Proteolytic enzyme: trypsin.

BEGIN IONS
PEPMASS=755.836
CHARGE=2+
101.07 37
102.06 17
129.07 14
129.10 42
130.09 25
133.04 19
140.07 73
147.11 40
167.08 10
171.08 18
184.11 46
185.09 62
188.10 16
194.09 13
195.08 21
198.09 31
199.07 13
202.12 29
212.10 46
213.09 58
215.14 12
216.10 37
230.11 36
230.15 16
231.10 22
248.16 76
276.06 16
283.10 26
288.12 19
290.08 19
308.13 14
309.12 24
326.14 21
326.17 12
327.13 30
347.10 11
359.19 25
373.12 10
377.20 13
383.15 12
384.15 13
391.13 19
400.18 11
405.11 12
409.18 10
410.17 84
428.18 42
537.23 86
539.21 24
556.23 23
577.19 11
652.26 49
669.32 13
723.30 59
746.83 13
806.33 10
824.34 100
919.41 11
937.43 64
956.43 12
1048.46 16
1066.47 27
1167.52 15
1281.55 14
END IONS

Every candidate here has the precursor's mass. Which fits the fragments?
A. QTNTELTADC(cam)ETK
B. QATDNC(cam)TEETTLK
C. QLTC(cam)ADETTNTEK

(A)
A count of matched b and y ions gives 12 for A, 1 for B and 3 for C.

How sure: 0.99
Marked peaks: 824.34 y7; 537.23 y4; 248.16 y2; 937.43 y8; 723.30 y6; 213.09 b2-NH3; 652.26 y5; 212.10 b2-H2O; 428.18 b4-NH3; 129.10 y1-H2O; 147.11 y1; 216.10 int TN; 101.07 a1; 230.11 b2; 198.09 int TN-H2O; 327.13 b3-NH3; 202.12 a2; 1066.47 y9; 130.09 y1-NH3; 359.19 y3-H2O; 556.23 b5-H2O; 231.10 int TE; 326.14 b3-H2O; 133.04 C(cam) immonium; 391.13 int C(cam)ET; 288.12 int TAD; 290.08 int C(cam)E; 102.06 E immonium; 276.06 int DC(cam); 1048.46 y9-H2O; 230.15 y2-H2O; 188.10 int TN-CO; 1167.52 y10; 1281.55 y11; 746.83 precursor-H2O²⁺; 669.32 b6-H2O; 377.20 y3; 215.14 int LT; 405.11 int DC(cam)E; 956.43 b9-H2O; 919.41 y8-H2O; 347.10 int ADC(cam); 373.12 int C(cam)ET-H2O; 806.33 y7-H2O